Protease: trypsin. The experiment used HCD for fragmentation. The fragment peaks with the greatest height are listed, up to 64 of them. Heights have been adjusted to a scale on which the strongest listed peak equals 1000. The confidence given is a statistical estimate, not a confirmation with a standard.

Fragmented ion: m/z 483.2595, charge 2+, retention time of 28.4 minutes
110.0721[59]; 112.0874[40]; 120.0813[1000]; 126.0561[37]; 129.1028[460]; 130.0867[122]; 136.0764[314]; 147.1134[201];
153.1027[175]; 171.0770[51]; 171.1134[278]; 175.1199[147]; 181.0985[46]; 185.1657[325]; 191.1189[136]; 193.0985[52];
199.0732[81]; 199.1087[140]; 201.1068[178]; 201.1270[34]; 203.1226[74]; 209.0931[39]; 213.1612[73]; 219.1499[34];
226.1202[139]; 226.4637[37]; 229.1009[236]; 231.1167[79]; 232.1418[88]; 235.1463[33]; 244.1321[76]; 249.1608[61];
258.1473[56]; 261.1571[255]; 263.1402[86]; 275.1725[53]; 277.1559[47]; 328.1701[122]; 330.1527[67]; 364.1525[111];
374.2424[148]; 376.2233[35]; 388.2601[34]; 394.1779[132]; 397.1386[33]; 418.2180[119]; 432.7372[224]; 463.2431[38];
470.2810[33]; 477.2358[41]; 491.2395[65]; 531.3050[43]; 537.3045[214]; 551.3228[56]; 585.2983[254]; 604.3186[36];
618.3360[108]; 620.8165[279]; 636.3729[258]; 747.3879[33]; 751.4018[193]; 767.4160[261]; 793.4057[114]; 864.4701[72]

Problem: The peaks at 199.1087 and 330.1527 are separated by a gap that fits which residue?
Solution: Gap: 131.0440 | Match: methionine (M) | Residue mass: 131.0405

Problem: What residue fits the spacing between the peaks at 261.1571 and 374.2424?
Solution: A residue mass of 113.0841, that of leucine or isoleucine (L/I), matches the observed gap of 113.0853.

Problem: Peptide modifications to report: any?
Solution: No modifications to list.

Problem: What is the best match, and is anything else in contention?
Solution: TPMVYLNK 99%

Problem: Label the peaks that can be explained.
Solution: 129.1028 -> y1-H2O; 130.0867 -> y1-NH3; 136.0764 -> Y immonium; 147.1134 -> y1; 171.1134 -> a2; 181.0985 -> b2-H2O; 199.1087 -> b2; 244.1321 -> y2-NH3; 261.1571 -> y2; 328.1701 -> internal PMV; 330.1527 -> b3; 374.2424 -> y3; 376.2233 -> internal VYL; 432.7372 -> y7^2; 537.3045 -> y4; 604.3186 -> internal PMVYL; 636.3729 -> y5; 767.4160 -> y6; 864.4701 -> y7